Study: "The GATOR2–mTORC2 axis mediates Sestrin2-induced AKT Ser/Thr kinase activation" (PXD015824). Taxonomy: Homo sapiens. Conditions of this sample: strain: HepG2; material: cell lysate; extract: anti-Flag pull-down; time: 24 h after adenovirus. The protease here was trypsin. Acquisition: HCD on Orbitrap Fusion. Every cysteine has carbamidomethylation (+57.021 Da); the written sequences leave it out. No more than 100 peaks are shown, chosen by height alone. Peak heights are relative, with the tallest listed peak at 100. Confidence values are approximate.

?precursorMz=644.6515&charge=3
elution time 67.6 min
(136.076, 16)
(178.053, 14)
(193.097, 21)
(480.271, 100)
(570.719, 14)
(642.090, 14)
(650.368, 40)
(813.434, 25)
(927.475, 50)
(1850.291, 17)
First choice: GYTQDNNIVNYGIPAHR
How sure: 90%
Chemical formula: C84H126N26O27 | Monoisotopic mass: 1930.9286 Da | Mass error: +2.1 ppm | Share of listed intensity explained: 81% | Bond coverage: 4 of 16 | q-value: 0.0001 | Species: Homo sapiens | Measured neutral mass: 1930.933 Da
Ion assignments:
* 480.27 = y4
* 927.48 = y8
* 650.37 = y6
* 813.43 = y7
* 193.10 = a2
* 136.08 = immonium Y